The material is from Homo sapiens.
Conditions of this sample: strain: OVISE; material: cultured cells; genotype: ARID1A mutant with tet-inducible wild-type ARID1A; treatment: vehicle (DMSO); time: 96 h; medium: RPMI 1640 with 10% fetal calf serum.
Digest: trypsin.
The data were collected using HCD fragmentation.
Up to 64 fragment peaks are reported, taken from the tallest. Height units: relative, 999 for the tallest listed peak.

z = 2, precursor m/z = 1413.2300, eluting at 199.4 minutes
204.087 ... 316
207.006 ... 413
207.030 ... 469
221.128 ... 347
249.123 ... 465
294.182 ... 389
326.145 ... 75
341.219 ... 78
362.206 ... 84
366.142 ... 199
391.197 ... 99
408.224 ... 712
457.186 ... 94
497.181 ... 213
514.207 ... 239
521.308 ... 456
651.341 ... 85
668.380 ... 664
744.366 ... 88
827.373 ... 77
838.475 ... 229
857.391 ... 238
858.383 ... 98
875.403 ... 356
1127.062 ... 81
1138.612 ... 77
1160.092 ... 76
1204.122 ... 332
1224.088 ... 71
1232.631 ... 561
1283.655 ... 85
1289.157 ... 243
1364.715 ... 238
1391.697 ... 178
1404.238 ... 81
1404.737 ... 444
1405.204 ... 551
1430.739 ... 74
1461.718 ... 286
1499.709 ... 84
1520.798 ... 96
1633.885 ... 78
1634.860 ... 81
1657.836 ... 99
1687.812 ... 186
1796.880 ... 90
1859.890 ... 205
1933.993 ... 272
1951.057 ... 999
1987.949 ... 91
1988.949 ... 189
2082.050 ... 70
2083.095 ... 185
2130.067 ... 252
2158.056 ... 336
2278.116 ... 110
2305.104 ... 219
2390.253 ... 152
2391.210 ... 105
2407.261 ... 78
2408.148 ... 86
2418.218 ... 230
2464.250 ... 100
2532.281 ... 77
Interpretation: TFIGPGGNMPGYLRPETAQGIFLNFK
Reliability: secure, 99%
Modifications: none
Molecular formula: C131H197N33O35S
Calculated mass: 2824.4371 Da
Bond coverage: 16 of 25
From protein: Glycine--tRNA ligase (GARS1, P41250)
Residues: 284-309
Neutral mass: 2824.445 Da
Fragment assignments:
294.182: y2
408.224: y3
521.308: y4
668.380: y5
838.475: y7
1138.612: y10
1364.715: y12
1520.798: y13
1633.885: y14
1951.057: y17
2082.050: y18
1127.062: y20^2
2407.261: y22
1204.122: y22^2
2464.250: y23
1232.631: y23^2
1289.157: y24^2
249.123: b2
362.206: b3
744.366: b8
875.403: b9
1461.718: b14
1687.812: b16
1859.890: b18
1987.949: b19
2158.056: b21
2305.104: b22
2418.218: b23
2532.281: b24
391.197: y3-17
651.341: y5-17
1933.993: y17-17
857.391: b9-18
858.383: b9-17
221.128: a2
2130.067: a21
1404.238: precursor-18^2
1404.737: precursor-17^2
326.145: int. PGGN
457.186: int. PGGNM
1988.949: b19 iso1